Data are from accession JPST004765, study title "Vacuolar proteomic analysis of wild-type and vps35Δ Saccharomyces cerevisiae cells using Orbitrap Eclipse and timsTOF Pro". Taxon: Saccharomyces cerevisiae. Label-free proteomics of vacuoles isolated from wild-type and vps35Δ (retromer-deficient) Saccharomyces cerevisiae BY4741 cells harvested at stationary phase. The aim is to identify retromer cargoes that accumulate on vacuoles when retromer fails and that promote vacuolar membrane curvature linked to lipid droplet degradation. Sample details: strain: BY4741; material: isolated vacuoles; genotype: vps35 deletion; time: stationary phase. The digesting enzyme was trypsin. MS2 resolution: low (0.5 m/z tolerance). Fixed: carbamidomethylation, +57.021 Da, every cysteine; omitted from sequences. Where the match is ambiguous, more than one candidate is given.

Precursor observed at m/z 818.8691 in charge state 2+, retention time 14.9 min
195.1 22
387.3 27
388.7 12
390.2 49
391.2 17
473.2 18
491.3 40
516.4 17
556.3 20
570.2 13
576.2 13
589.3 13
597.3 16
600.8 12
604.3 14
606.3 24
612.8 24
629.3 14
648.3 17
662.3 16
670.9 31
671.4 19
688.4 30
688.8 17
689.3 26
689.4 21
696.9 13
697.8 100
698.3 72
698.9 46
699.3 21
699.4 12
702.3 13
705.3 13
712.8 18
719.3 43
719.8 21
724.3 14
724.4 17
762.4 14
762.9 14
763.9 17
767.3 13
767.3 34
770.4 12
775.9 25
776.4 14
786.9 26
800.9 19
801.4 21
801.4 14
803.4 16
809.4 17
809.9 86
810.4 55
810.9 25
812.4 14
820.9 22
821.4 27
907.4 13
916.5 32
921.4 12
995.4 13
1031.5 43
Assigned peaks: y(3)+ +LVR 387.3 | y(4)+ +E 516.4 | y(6)+ +DG 688.4 | y(7)+ +L 801.4 | y(8)+ +D 916.5 | y(9)+ +D 1031.5 | y(12)++ +M(+15.99)TD 697.8 | y(13)++ +E 762.4 | b(3)+ +LEM(+15.99) 390.2 | b(4)+ +T 491.3 | b(5)+ +D 606.3 | y(6)-NH3+ 671.4 | b(4)-H2O+ 473.2 | p-H2O++ 809.9 | b(3)+ isotope 391.2
Best candidate: LEM(+15.99)TDDDLDGELVR, 0.99
Modified residues: oxidation on M3
Calculated monoisotopic mass: 1635.7298 Da
Mass error: -3.7 ppm
Matched intensity: 35%
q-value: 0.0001
Protein match: Vacuolar protein sorting-associated protein 30 (VPS30, Q02948)
Location: 254-267
Organism: Saccharomyces cerevisiae
Observed mass: 1635.724 Da
Residues the ladder does not order: D9-G10, L12-R14